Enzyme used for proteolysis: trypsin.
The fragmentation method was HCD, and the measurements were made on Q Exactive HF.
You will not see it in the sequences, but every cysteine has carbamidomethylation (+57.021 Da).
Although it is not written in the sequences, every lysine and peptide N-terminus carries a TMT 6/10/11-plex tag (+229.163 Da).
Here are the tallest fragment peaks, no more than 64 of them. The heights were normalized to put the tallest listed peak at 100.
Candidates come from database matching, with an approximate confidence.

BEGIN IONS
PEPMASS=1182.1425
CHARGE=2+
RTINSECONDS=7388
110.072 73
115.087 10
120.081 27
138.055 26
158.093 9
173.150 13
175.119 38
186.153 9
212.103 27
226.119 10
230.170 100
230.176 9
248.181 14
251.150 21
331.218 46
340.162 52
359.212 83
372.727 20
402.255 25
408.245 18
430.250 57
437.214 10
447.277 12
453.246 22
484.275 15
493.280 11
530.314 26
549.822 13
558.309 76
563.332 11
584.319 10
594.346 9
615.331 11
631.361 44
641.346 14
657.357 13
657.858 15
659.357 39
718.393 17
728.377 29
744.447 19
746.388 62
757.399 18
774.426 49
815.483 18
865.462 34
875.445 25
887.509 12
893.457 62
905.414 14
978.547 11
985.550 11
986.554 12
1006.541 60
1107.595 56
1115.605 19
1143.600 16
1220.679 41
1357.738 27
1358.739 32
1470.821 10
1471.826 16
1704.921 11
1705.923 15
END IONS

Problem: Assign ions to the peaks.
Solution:
ion	m/z
y1 +R	175.119
y4 +QLF	563.332
y6 +PN	774.426
y7 +L	887.509
y9 +GY	1107.595
y10 +L	1220.679
y11 +H	1357.738
y12 +L	1470.821
y14 +SF	1704.921
b1 +E	359.212
b2 +A	430.250
b3 +Q	558.309
b4 +T	659.357
b5 +S	746.388
b6 +F	893.457
b7 +L	1006.541
b8 +H	1143.600
b10(2+) +LG	657.357
y1-NH3	158.093
y6-NH3	757.399
b4-H2O	641.346
b5-H2O	728.377
b6-H2O	875.445
a1	331.218
a2	402.255
a3	530.314
a4	631.361
a5	718.393
a6	865.462
a7	978.547
a8	1115.605
internal PN	212.103
internal LH	251.150
internal PNQ	340.162
internal LPNQ	453.246
H immonium	110.072
F immonium	120.081
whole tag	230.170
b10(2+) 13C	657.858
y11 13C	1358.739
y12 13C	1471.826
y14 13C	1705.923

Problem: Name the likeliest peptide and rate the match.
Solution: EAQTSFLHLGYLPNQLFR (99%)

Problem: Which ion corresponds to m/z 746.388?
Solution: The ion b5 accounts for m/z 746.388: the first 5 residues (EAQTS), charge 1+.

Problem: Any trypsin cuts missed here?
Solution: No missed cleavages.